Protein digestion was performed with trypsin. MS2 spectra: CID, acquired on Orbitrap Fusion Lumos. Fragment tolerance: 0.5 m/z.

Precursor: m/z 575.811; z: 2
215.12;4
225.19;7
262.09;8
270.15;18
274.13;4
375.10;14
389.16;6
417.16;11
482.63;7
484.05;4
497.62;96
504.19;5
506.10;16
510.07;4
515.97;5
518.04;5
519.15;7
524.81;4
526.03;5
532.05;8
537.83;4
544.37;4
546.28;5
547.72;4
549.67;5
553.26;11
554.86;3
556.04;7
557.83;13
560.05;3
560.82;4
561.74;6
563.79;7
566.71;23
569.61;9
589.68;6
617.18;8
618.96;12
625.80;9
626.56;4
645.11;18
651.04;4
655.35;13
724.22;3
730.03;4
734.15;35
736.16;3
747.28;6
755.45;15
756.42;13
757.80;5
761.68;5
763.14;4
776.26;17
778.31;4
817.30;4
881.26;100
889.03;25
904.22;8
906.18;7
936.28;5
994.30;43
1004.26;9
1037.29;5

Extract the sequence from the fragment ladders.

For the precursor at m/z 575.811 in charge state 2+, the neutral mass is 1149.607 Da.

y series, read from the C-terminus, starting from water plus a proton (19.018):
y2 262.09: +243.07 = tentatively D + K/Q, or E + N, or G + W, or R + S, order unknown
y3 375.10: +113.01 = L/I
y4 506.10: +131.00 = M
y5 618.96: +112.86 = L/I
y6 734.15: +115.19 = D
y7 881.26: +147.11 = F
y8 994.30: +113.04 = L/I
Going from the last y ion to the whole peptide (MH+): 156.31 = tentatively R, or G + V, order unknown

For the b series, read from the N-terminus and start from a proton (1.007):
b ion 270.15: +269.14 = tentatively L/I + R, order unknown
b ion 417.16: +147.01 = F
b ion 532.05: +114.89 = D
b ion 645.11: +113.06 = L/I
b ion 776.26: +131.15 = M
b ion 1004.26: +228.00 = a gap that this step does not resolve
Gap between the last b ion and the whole peptide (MH+, less water): 128.34 = K/Q

The complement of y 262.09 lies 114.73 from b 1004.26: D

Putting the steps together: <gap 156.31>LFDLMLD(K/Q). This is not a full sequence. Read L as L or I.

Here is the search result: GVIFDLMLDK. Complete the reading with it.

GV accounts for the 156.31 gap (calc. 156.090).
The whole peptide comes to 1149.610 Da, against 1149.607 measured.

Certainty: almost certain, 99%
Peak annotations: 262.09 y2; 270.15 b3; 375.10 y3; 389.16 a4; 417.16 b4; 497.62 y8++; 506.10 y4; 532.05 b5; 566.71 precursor-H2O++; 617.18 a6; 618.96 y5; 645.11 b6; 734.15 y6; 776.26 b7; 881.26 y7; 994.30 y8; 1004.26 b9